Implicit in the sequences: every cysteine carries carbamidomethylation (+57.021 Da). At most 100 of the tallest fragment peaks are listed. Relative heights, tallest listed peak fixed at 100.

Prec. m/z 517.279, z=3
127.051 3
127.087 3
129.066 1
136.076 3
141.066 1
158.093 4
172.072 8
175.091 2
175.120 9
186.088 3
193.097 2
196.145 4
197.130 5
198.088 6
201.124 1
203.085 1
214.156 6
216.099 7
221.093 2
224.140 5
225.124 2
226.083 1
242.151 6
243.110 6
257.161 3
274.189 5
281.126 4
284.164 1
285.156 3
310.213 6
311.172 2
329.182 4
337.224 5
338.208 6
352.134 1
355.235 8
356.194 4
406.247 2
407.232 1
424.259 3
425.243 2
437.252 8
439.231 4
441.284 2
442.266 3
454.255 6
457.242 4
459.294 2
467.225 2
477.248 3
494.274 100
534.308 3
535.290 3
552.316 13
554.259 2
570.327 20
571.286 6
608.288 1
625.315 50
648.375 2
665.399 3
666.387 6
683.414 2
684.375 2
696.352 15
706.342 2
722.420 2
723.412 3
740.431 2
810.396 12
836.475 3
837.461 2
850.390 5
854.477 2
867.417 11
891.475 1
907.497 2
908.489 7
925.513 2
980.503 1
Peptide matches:
1. QLISQIGNAMGYVR - 0.99
Mods: none
Elemental formula: C67H112N20O20S
Intensity explained: 83%
Bond coverage: 12 of 13
From protein: WASH complex subunit 4 (WASHC4, Q2M389)
Organism: Homo sapiens
Marked peaks: 136.076 (Imm-Y), 158.093 (y1-NH3), 172.072 (int. GN), 175.091 (int. AM-CO), 175.120 (y1), 186.088 (int. NA), 193.097 (int. GY-CO), 198.088 (int. SQ-H2O), 201.124 (int. IS), 203.085 (int. AM), 214.156 (a2), 216.099 (int. SQ), 221.093 (int. GY), 224.140 (b2-H2O), 225.124 (b2-NH3), 242.151 (b2), 243.110 (int. GNA), 257.161 (y2-NH3), 274.189 (y2), 285.156 (int. IGN), 311.172 (int. ISQ-H2O), 329.182 (int. ISQ), 337.224 (b3-H2O), 338.208 (b3-NH3), 352.134 (int. MGY), 355.235 (b3), 356.194 (int. IGNA), 424.259 (b4-H2O), 425.243 (b4-NH3), 437.252 (y3), 442.266 (b4), 477.248 (y4-NH3), 494.274 (y4), 552.316 (b5-H2O), 570.327 (b5), 608.288 (y5-NH3), 625.315 (y5), 665.399 (b6-H2O), 666.387 (b6-NH3), 683.414 (b6), 696.352 (y6), 722.420 (b7-H2O), 723.412 (b7-NH3), 740.431 (b7), 810.396 (y7), 850.390 (y8-NH3), 854.477 (b8), 867.417 (y8), 907.497 (b9-H2O), 908.489 (b9-NH3), 925.513 (b9), 980.503 (y9)

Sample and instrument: The sample was prepared from Homo sapiens. Proteolysis was carried out with trypsin. Precursor fragmentation: HCD.